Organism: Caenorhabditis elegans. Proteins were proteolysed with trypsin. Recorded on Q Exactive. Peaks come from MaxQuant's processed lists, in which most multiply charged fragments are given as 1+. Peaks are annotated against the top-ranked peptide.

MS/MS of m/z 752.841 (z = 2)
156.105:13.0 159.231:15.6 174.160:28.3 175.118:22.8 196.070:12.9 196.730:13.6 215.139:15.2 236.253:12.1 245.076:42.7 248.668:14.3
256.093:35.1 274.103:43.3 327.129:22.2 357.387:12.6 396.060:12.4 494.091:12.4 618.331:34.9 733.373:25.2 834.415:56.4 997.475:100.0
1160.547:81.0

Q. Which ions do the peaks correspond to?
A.
ion	m/z
y1 +R	175.118
y5	618.331
y6 +D	733.373
y7 +T	834.415
y8 +Y	997.475
y9 +Y	1160.547
b3 +DGT	274.103
b3-H2O	256.093
b4-H2O	327.129

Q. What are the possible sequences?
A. DGTAYYTDLC[+57.0215]AVR [firm, 99%]

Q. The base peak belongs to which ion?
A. The m/z 997.475 peak is y8, meaning the last 8 residues (YTDLCAVR), charge 1+.

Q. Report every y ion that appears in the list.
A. y1, y5, y6, y7, y8 and y9.